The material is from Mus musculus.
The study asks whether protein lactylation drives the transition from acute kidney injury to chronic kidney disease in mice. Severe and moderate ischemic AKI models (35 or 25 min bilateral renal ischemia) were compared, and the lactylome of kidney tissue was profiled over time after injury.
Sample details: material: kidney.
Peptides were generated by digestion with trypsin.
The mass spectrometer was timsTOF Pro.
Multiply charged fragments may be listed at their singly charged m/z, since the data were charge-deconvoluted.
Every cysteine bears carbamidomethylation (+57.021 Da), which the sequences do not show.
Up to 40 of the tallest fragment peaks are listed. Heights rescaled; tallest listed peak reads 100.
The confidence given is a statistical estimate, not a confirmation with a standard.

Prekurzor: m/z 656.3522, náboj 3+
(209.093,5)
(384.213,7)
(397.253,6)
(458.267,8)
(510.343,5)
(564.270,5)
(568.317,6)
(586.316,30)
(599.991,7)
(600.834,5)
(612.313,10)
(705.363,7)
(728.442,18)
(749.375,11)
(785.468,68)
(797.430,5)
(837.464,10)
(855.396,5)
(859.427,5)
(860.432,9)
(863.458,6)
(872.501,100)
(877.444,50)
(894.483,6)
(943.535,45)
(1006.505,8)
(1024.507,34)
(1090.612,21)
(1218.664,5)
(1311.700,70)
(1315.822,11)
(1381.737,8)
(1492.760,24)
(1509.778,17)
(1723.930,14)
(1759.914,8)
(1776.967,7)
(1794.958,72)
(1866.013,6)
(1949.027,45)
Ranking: no reliable match